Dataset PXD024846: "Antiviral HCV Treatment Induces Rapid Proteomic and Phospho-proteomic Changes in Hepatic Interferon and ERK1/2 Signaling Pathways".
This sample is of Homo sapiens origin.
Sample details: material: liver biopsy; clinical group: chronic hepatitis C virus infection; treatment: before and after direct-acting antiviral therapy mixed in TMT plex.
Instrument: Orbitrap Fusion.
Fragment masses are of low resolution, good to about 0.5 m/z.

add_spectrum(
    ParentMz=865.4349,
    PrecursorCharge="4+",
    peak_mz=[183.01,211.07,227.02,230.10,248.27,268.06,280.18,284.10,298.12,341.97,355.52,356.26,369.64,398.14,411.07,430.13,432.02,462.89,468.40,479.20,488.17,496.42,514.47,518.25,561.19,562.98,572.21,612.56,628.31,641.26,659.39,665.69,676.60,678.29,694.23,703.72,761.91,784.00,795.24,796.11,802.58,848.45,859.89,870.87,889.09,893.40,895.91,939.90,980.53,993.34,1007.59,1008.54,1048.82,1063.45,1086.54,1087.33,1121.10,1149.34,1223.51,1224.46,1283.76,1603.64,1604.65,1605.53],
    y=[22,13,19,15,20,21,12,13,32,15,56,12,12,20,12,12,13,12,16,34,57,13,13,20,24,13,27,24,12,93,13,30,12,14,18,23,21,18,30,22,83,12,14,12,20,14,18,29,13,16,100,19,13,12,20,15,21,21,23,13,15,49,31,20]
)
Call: no confident match